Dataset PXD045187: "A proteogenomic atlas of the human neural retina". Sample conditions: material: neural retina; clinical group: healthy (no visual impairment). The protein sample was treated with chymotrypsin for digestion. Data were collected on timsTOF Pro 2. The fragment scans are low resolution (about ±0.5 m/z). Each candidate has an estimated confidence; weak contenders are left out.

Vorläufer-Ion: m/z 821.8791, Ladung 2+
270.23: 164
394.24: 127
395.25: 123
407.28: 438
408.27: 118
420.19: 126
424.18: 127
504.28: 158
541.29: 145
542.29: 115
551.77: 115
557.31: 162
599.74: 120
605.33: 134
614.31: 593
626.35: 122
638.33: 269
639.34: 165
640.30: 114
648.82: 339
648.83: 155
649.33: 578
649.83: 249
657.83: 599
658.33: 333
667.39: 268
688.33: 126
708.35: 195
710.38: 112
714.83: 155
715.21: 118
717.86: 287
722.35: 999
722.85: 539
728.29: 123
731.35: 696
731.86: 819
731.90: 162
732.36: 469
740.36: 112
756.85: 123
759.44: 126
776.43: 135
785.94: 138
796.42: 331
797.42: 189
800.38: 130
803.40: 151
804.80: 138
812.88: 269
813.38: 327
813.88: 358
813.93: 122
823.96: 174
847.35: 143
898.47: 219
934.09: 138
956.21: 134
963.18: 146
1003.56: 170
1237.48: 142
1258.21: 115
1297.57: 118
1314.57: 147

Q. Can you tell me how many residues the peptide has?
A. Number of residues: 13.

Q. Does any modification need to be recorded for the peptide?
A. Negative.

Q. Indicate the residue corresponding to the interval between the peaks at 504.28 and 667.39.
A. Difference 163.11, in line with tyrosine (Y) (residue mass 163.06).

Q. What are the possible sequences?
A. IRHPYETQSDSFY
Conf.: near certain
Lower-ranked matches: nothing close

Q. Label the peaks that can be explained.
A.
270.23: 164 b2
394.24: 127 ?
395.25: 123 ?
407.28: 438 b3
408.27: 118 b3 M+1
420.19: 126 ?
424.18: 127 ?
504.28: 158 b4
541.29: 145 ?
542.29: 115 ?
551.77: 115 ?
557.31: 162 ?
599.74: 120 ?
605.33: 134 ?
614.31: 593 b10²⁺
626.35: 122 ?
638.33: 269 ?
639.34: 165 ?
640.30: 114 ?
648.82: 339 ?
648.83: 155 ?
649.33: 578 b5-H2O
649.83: 249 ?
657.83: 599 b11²⁺
658.33: 333 ?
667.39: 268 b5
688.33: 126 ?
708.35: 195 ?
710.38: 112 ?
714.83: 155 ?
715.21: 118 ?
717.86: 287 ?
722.35: 999 ?
722.85: 539 ?
728.29: 123 y6-H2O
731.35: 696 b12²⁺
731.86: 819 ?
731.90: 162 ?
732.36: 469 ?
740.36: 112 ?
756.85: 123 ?
759.44: 126 ?
776.43: 135 ?
785.94: 138 ?
796.42: 331 b6
797.42: 189 b6 M+1
800.38: 130 ?
803.40: 151 ?
804.80: 138 ?
812.88: 269 prec-H2O²⁺
813.38: 327 ?
813.88: 358 ?
813.93: 122 ?
823.96: 174 ?
847.35: 143 y7
898.47: 219 ?
934.09: 138 ?
956.21: 134 ?
963.18: 146 ?
1003.56: 170 ?
1237.48: 142 ?
1258.21: 115 ?
1297.57: 118 b11-NH3
1314.57: 147 b11